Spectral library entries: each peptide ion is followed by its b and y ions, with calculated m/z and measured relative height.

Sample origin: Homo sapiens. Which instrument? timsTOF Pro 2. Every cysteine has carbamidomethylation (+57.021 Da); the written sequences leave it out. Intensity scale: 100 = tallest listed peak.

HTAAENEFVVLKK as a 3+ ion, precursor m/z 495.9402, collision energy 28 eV
239.11	38	b2
275.21	28	y2
310.15	30	b3
367.25	21	y6^2
377.16	48	b7^2
381.19	78	b4
388.29	100	y3
450.70	38	b8^2
487.36	69	y4
488.79	35	y8^2
500.23	31	b9^2
510.23	53	b5
553.32	32	y9^2
586.43	74	y5
624.27	62	b6
624.35	28	y11^2
674.88	36	y12^2
733.50	72	y6
753.32	65	b7
862.54	19	y7
900.38	31	b8
976.58	19	y8
999.45	13	b9
1098.52	5	b10
1105.63	10	y9
1176.66	20	y10

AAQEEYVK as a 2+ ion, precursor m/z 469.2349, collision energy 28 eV
246.18	43	y2
409.24	14	y3
529.23	27	b5
538.29	29	y4
667.33	100	y5
692.29	34	b6
795.39	50	y6
866.43	30	y7

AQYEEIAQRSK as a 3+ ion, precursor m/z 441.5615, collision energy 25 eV
351.72	33	y6^2
390.25	26	y3
416.24	39	y7^2
480.76	43	y8^2
518.30	23	y4
562.29	100	y9^2
589.34	56	y5
621.25	26	b5
626.32	32	y10^2
702.43	46	y6
805.37	20	b7
831.47	17	y7
960.51	33	y8
1123.57	18	y9

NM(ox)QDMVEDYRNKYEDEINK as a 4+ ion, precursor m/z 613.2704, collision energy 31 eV
261.16	50	y2
262.09	6	b2
374.24	40	y3
390.14	35	b3
503.28	36	y4
505.17	42	b4
618.31	54	y5
636.21	35	b5
649.76	81	b10^2
654.83	42	y10^2
736.36	60	y11^2
747.35	34	y6
793.88	64	y12^2
858.40	100	y13^2
907.93	38	y14^2
910.42	28	y7
916.88	54	b14^2
973.45	39	y15^2
979.35	39	b8
1030.97	26	y16^2
1038.92	45	b16^2
1168.51	34	y18^2

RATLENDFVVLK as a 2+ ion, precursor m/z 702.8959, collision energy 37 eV
260.20	45	y2
359.27	36	y3
442.28	52	b4
458.33	100	y4
571.32	49	b5
605.40	50	y5
685.36	28	b6
800.39	65	b7
834.47	26	y7
947.46	74	b8
963.51	40	y8
1046.53	89	b9
1076.60	17	y9
1145.59	49	b10
1248.68	31	y11
1258.68	32	b11

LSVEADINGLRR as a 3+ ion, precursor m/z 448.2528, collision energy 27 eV
364.73	33	y6^2
457.76	52	y8^2
522.28	43	y9^2
571.82	69	y10^2
615.33	100	y11^2
615.37	33	y5
728.45	7	y6
843.48	16	y7
914.52	31	y8
1043.56	26	y9